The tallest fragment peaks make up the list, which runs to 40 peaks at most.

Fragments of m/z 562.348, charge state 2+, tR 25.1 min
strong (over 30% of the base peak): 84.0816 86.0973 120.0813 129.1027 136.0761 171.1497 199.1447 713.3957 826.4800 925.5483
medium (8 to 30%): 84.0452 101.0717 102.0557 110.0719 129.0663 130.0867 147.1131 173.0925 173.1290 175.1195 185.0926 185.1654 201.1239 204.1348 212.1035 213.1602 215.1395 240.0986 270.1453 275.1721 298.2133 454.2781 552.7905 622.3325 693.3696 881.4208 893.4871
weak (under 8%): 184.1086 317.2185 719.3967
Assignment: VVVISTAHGLK 0.99
Calculated mass: 1122.6761 Da
Bond coverage: 6 of 10
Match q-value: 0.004
Neutral mass: 1122.681 Da
Assigned peaks: 147.1131 -> y(1); 317.2185 -> y(3); 454.2781 -> y(4); 713.3957 -> y(7); 826.4800 -> y(8); 925.5483 -> y(9); 199.1447 -> b(2); 298.2133 -> b(3); 129.1027 -> y(1)-H2O; 130.0867 -> y(1)-NH3; 171.1497 -> a(2); 173.0925 -> int TA; 173.1290 -> int IS-CO; 185.1654 -> int VI-CO; 201.1239 -> int IS; 213.1602 -> int VI; 84.0816 -> imm(K-NH3); 86.0973 -> imm(L/I); 110.0719 -> imm(H)

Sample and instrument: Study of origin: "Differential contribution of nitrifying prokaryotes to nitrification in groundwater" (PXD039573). The sample: material: groundwater filter biomass (0.2 µm); setting: karstic carbonate rock aquifer groundwater; extract: phenol-chloroform protein extract, in-gel tryptic digest. For digestion, trypsin was used. Run on Q Exactive HF, fragmented with HCD.